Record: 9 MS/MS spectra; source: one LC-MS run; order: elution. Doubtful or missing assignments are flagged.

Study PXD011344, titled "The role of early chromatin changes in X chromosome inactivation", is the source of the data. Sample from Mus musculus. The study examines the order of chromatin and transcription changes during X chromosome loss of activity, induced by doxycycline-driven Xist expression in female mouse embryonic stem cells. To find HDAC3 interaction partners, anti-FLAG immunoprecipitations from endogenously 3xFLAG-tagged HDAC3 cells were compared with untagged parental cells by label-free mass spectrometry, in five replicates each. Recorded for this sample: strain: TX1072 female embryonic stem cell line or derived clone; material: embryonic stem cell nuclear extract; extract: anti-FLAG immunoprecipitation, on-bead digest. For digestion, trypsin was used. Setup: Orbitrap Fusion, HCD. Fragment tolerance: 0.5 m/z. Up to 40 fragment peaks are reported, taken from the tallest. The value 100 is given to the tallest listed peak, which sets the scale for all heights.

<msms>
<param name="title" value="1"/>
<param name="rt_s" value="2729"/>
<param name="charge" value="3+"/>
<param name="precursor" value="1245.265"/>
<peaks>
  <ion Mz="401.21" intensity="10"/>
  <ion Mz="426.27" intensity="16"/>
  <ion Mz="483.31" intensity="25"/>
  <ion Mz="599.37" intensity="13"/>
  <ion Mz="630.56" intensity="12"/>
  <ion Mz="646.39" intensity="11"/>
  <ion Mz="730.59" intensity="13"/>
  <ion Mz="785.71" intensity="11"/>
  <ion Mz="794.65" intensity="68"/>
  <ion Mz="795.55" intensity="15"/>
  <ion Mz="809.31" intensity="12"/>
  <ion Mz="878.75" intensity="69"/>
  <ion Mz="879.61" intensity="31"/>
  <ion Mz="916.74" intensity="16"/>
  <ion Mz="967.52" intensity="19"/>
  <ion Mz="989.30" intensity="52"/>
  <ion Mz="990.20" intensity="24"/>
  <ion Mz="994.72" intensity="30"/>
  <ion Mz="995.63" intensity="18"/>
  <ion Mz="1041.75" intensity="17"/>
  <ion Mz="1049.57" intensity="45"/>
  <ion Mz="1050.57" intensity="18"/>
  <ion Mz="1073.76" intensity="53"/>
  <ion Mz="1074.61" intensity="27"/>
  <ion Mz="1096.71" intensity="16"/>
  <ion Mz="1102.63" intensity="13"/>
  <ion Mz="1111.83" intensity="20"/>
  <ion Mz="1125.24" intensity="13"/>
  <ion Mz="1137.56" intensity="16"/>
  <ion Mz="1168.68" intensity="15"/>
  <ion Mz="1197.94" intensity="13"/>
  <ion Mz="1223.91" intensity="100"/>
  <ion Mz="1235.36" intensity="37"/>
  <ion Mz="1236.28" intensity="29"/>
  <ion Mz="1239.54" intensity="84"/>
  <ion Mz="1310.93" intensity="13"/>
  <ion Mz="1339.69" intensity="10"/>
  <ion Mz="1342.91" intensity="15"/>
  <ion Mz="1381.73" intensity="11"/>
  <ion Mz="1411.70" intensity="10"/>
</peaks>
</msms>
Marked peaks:
  426.27 y4
  483.31 y5
  599.37 b5
  630.56 b11^2 or b17^3
  646.39 y6
  730.59 b13^2
  794.65 b14^2
  809.31 y7
  916.74 b16^2
  967.52 y9
  994.72 b18^2
  1049.57 b9
  1050.57 b9 iso1
  1073.76 y20^2
  1102.63 b20-H2O^2
  1111.83 b20^2
  1137.56 y21^2
  1197.94 b22^2
  1339.69 y12
  1342.91 y25^2
Peptide call: VTFHNKGQHPLSIQPM[Oxidation]GVSFTAENEGTYYGPPGR picked at isotope +1 - 0.55; else VTFHNKGQHPLSIQ[Deamidated]PM[Oxidation]GVSFTAENEGTYYGPPGR - 0.10; else VTFHNKGQHPLSIQPM[Oxidation]GVSFTAEN[Deamidated]EGTYYGPPGR - 0.05; else VTFHNKGQ[Deamidated]HPLSIQPM[Oxidation]GVSFTAENEGTYYGPPGR - 0.05
Observed mass: 3732.773 Da (M+1 peak)

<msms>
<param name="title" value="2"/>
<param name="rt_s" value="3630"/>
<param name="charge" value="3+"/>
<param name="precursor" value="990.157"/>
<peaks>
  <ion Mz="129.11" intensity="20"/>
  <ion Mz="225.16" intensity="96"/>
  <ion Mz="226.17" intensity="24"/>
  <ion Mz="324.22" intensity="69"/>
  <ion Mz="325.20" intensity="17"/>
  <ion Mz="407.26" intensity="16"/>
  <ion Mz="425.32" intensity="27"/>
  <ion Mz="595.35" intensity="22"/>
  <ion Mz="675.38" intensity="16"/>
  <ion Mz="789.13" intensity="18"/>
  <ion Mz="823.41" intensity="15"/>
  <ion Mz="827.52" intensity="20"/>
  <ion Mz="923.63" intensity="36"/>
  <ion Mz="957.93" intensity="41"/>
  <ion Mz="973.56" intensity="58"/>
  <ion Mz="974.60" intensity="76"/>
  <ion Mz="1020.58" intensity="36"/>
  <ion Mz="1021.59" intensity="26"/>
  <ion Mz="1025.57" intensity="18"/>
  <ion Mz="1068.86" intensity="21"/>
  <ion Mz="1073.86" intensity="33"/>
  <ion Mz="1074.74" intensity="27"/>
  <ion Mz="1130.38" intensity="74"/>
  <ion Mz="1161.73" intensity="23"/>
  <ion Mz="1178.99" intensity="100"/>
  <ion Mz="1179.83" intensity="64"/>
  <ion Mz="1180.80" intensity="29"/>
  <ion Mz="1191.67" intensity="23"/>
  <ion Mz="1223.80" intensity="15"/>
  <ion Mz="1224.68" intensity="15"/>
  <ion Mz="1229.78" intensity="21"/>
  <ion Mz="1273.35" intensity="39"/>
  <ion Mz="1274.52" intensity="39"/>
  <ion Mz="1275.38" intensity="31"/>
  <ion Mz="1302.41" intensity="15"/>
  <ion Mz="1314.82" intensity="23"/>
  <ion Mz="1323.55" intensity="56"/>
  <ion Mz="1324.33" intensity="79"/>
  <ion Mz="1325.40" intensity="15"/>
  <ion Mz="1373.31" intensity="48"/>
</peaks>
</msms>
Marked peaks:
  225.16 b2
  324.22 b3
  407.26 b4-H2O
  425.32 b4
  595.35 b6-H2O
  675.38 y6
  789.13 b22^3
  823.41 b8
  923.63 y8
  957.93 prec-H3PO4^3
  974.60 b19-H3PO4^2
  1020.58 y9
  1021.59 y9 iso1
  1073.86 y19^2
  1130.38 y20^2
  1178.99 y21^2
  1223.80 y23-H3PO4^2 or b23-H2O^2
  1274.52 y24-H3PO4^2
  1323.55 y24^2
Peptide call: SHVTSTPIPRPPAPLETS[Phospho]PTFAVSENR - 0.75
Observed mass: 2967.449 Da

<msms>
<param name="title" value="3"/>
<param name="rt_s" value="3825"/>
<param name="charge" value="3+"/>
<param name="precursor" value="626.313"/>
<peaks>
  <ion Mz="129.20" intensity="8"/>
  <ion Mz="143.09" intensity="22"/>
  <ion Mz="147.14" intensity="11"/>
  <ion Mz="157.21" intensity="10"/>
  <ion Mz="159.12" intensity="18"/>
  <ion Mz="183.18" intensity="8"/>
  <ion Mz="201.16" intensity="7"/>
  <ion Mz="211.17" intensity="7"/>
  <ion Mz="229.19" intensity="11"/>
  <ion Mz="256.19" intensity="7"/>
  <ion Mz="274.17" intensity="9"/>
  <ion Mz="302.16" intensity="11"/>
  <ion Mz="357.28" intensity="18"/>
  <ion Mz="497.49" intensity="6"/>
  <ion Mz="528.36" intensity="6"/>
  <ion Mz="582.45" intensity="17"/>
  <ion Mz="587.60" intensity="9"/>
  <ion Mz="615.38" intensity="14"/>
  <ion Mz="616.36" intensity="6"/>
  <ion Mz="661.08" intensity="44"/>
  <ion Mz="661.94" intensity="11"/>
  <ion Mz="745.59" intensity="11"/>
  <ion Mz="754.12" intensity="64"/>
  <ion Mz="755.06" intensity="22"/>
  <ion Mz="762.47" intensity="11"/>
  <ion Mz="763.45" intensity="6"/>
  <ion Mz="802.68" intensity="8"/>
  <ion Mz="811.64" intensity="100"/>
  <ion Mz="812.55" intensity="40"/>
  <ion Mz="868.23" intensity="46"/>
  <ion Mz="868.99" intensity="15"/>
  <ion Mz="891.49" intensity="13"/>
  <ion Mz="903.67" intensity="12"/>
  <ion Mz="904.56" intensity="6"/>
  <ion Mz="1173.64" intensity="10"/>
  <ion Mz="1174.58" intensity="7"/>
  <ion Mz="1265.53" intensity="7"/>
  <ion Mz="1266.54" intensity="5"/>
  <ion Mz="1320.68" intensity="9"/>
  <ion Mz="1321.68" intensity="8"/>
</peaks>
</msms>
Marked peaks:
  143.09 b2
  147.14 y1
  159.12 imm(W)
  256.19 b3
  357.28 y3
  528.36 y5
  587.60 y11^2
  615.38 y6
  616.36 y6 iso1
  661.08 y12^2
  754.12 y13^2
  762.47 y7
  763.45 y7 iso1
  811.64 y14^2
  868.23 y15^2
  891.49 y8
  903.67 y16^2
  1173.64 y11
  1174.58 y11 iso1
  1320.68 y12
  1321.68 y12 iso1
Peptide call: AAIDWFD[Dehydrated]GKEFSGNPIK - 0.85
Observed mass: 1875.917 Da

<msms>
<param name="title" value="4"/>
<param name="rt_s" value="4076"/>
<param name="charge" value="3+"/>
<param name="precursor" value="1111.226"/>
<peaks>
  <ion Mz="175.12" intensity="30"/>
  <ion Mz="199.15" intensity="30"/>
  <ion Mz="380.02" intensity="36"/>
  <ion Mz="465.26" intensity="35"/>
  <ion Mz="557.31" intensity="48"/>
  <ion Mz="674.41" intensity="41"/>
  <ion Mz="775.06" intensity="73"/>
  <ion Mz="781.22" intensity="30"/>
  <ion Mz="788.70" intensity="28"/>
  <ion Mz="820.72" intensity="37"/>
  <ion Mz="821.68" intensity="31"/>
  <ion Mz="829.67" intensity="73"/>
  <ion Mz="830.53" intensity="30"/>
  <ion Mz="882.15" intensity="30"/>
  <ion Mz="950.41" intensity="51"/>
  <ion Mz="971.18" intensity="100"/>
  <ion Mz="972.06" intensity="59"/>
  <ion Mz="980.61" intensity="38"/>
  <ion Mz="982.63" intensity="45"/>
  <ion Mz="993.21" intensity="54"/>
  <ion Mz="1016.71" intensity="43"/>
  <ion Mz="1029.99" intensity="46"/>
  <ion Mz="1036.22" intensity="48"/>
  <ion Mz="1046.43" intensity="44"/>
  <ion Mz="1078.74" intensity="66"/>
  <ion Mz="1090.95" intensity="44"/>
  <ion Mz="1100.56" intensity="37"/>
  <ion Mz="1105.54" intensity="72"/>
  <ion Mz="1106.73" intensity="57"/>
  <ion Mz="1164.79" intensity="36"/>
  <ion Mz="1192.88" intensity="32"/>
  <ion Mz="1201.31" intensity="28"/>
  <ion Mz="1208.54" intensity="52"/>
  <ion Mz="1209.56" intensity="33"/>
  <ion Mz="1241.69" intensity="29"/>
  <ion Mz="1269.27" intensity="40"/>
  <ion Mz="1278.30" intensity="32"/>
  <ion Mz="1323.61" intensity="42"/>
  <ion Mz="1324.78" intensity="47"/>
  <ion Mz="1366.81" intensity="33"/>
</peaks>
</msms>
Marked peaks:
  199.15 a2
  674.41 y7
  788.70 b15-H2O^2
  950.41 y9
  1036.22 y30^3
  1090.95 b21^2
  1105.54 prec-H2O^3
  1164.79 y22^2
  1324.78 y13
  1366.81 y26^2
Peptide call: LISQTGPVHAPIFTMSVEVDGSN[Deamidated]FEASGPSKK - 0.40; else LISQTGPVHAPIFTMSVEVDGSNFEASGPSKK picked at isotope +1 - 0.10
Either deamidation, or the instrument picked a heavier isotope.
Observed mass: 3330.656 Da

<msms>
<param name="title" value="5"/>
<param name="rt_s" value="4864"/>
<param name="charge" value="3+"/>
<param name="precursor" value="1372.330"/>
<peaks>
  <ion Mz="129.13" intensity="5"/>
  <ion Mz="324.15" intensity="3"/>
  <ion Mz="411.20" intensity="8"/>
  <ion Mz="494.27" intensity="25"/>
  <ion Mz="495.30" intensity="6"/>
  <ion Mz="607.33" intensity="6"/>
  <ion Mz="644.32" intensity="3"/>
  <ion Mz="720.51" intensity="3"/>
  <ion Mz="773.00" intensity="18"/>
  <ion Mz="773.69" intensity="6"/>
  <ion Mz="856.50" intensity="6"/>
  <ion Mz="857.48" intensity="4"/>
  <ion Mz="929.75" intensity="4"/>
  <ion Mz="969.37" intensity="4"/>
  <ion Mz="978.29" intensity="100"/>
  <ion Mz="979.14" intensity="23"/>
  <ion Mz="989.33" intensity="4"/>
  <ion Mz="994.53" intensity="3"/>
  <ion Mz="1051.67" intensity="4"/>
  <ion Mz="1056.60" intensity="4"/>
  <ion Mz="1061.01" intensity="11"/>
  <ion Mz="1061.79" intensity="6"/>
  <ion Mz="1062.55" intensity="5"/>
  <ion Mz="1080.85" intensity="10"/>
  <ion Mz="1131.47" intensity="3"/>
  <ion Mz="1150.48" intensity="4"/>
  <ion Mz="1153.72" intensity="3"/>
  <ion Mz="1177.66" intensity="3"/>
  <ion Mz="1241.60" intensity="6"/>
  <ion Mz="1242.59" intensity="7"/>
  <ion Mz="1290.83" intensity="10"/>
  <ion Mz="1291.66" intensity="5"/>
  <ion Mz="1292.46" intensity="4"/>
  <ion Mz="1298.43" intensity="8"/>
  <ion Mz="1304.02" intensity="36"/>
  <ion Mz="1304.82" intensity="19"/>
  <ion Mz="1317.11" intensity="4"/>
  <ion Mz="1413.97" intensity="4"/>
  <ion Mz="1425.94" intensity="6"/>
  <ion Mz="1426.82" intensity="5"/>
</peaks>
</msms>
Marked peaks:
  129.13 y1-H2O
  494.27 y4
  495.30 y4 iso1
  607.33 y5
  720.51 y6
  929.75 y18^2
  978.29 y19^2
  1080.85 b20^2
  1150.48 y11
  1177.66 b22^2
Peptide call: SKGPLSQLCDTNEAVEETQEPPESPPLSASNASLLPSYK picked at isotope +1 - 0.25; else SKGPLSQ[Deamidated]LCDTNEAVEETQEPPESPPLSASNASLLPSYK - 0.15; else SKGPLSQLCDTN[Deamidated]EAVEETQEPPESPPLSASNASLLPSYK - 0.05; else SKGPLSQLCDTNEAVEETQ[Deamidated]EPPESPPLSASNASLLPSYK - 0.05
Observed mass: 4113.968 Da (M+1 peak)

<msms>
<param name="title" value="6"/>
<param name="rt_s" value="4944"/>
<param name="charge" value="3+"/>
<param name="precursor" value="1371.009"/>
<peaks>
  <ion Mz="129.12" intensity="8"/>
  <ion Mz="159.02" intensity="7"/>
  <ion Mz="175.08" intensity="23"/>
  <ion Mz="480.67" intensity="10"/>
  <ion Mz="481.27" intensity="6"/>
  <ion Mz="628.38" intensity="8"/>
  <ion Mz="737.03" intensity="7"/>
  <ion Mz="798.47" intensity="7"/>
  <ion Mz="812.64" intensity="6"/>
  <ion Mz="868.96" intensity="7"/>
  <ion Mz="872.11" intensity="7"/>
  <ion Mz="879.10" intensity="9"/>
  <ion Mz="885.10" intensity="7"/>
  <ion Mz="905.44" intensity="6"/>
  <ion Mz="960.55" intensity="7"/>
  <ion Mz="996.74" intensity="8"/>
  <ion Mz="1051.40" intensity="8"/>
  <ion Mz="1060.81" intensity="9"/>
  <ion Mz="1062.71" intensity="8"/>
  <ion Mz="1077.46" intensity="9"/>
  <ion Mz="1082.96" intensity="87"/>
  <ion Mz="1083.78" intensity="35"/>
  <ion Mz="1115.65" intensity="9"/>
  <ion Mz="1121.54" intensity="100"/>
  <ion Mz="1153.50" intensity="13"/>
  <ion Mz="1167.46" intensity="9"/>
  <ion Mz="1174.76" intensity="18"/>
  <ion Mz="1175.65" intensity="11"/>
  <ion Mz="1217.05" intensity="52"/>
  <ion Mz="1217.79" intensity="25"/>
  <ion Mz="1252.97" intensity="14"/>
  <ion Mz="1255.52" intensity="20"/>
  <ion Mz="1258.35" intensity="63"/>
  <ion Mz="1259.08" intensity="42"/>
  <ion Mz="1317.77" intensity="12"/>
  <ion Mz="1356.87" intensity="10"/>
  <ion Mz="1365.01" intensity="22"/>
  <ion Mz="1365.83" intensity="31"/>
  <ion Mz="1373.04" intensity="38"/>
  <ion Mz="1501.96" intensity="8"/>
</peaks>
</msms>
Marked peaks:
  175.08 y1
  480.67 y9^2
  798.47 y15^2
  960.55 y9
  1077.46 y21^2
  1082.96 y31^3
  1153.50 y33-H2O^3
  1174.76 y23^2
  1217.05 y35^3
  1252.97 y24^2
  1258.35 b24^2
  1365.01 prec-H2O^3
Peptide call: AFEDTADDAGELIEERPPFPAATAPLAQPERGSLGSLDR picked at isotope +1 - 0.60
Observed mass: 4110.005 Da (M+1 peak)

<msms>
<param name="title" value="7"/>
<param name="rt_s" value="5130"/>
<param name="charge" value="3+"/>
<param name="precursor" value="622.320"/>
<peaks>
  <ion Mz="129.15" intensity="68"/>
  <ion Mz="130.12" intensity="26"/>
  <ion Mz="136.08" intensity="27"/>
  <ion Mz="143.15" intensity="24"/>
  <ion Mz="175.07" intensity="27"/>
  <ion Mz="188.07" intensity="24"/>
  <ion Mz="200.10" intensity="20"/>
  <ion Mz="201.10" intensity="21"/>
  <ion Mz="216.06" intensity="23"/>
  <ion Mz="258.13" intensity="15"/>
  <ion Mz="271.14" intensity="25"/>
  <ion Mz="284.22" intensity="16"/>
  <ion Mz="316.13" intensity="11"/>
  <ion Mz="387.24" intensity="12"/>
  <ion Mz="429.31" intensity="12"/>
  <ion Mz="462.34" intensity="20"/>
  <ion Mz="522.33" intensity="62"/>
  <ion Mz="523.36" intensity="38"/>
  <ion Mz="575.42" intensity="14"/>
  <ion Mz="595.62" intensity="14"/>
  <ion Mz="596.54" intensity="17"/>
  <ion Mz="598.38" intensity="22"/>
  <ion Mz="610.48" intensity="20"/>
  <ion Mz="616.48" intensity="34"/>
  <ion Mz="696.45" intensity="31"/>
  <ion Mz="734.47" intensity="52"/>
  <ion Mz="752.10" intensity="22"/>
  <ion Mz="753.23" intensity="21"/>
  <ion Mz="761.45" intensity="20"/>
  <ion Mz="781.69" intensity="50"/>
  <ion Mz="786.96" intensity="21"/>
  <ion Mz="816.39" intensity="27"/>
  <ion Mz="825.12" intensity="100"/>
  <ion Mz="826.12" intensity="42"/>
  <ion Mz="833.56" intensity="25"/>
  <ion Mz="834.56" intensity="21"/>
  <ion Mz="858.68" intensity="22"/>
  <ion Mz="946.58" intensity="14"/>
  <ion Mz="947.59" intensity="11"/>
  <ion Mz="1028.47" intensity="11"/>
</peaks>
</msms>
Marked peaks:
  175.07 y1
  258.13 b2
  462.34 b4
  696.45 b12^2
  781.69 b14^2
  946.58 b8
Peptide call: EKCTELNQAWTSLGKR picked at isotope +1 - 0.60; else KDLDADREVTFLEASR - 0.05
The fragments do not clearly separate these candidates.
Observed mass: 1863.938 Da (M+1 peak)

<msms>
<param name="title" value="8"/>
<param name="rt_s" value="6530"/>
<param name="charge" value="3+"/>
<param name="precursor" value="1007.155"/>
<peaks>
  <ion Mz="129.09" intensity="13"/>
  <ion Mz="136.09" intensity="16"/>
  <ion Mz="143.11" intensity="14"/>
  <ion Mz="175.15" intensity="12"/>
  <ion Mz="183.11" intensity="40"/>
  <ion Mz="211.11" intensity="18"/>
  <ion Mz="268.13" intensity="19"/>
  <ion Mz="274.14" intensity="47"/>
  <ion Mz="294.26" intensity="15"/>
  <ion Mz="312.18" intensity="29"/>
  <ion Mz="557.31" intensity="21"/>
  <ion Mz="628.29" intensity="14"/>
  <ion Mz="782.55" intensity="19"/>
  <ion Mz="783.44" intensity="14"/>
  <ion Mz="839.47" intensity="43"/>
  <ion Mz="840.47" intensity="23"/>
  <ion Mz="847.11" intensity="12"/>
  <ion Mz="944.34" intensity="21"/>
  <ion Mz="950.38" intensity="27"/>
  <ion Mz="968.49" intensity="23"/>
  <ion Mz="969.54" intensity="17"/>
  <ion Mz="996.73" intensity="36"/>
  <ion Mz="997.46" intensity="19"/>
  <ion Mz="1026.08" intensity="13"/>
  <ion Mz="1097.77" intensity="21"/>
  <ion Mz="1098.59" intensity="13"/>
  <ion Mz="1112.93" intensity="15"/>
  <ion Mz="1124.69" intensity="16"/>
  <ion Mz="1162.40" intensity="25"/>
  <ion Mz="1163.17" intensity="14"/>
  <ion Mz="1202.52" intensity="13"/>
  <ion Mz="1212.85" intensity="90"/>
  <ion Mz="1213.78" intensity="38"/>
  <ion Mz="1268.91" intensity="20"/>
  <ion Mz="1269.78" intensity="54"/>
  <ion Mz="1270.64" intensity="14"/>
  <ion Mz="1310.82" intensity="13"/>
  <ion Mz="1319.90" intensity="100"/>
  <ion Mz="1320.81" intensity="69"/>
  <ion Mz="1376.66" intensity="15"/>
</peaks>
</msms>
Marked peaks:
  143.11 a2
  175.15 y1
  268.13 b3
  274.14 y2
  557.31 y5
  782.55 y7
  839.47 y8
  840.47 y8 iso1
  950.38 y25^3 or y9-H2O
  968.49 y9
  969.54 y9 iso1
  996.73 y17^2
  1026.08 b18^2
  1097.77 y19^2
  1162.40 y20^2
  1202.52 y11
  1212.85 y21^2
  1268.91 y22^2
  1310.82 y23-H2O^2
  1319.90 y23^2
Peptide call: GLPITITESDIREMMESFEGPQPADVR picked at isotope +1 - 0.55; else GLPITITESDIREMMESFEGPQ[Deamidated]PADVR - 0.05
Observed mass: 3018.443 Da (M+1 peak)

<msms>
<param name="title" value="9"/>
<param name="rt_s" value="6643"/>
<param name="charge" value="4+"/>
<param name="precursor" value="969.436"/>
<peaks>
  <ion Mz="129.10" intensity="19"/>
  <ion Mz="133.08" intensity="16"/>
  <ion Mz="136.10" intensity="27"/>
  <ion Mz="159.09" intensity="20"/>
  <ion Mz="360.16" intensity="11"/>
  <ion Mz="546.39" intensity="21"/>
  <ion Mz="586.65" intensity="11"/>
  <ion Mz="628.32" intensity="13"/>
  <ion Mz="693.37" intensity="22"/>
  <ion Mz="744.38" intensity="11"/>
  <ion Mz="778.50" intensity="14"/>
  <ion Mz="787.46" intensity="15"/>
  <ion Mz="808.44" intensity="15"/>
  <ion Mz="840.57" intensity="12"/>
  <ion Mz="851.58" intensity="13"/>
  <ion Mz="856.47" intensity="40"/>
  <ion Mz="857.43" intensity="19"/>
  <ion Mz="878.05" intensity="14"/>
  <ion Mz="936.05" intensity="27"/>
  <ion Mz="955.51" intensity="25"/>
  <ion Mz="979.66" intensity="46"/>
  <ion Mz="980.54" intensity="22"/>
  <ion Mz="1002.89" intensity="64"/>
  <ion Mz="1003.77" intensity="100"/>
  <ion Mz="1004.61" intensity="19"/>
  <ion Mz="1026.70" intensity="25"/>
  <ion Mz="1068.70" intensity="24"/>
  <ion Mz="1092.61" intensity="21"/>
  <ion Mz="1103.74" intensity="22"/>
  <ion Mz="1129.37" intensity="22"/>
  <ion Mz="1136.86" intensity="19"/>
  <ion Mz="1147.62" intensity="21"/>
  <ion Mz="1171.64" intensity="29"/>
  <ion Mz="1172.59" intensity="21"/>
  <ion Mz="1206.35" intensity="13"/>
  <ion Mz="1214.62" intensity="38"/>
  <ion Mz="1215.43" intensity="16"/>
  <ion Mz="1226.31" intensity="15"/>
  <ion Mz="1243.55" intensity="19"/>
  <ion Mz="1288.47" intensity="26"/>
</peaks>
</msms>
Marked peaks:
  136.10 imm(Y)
  360.16 y3
  546.39 y4
  586.65 y9^2 or b12^2
  693.37 y5
  744.38 a8
  851.58 b17^2
  856.47 y6
  857.43 y6 iso1
  878.05 y21^3
  955.51 y7
  979.66 b19^2
  1068.70 y8
  1092.61 b21^2
  1171.64 y9
  1214.62 b23^2
  1243.55 b13
  1288.47 b24^2
Peptide call: ASAEAREGEEAAAEAEEKQPEEDFQCIVYFWQGR picked at isotope +1 - 0.70; else ASAEAREGEEAAAEAEEKQPEEDFQ[Deamidated]CIVYFWQGR - 0.10
Observed mass: 3873.715 Da (M+1 peak)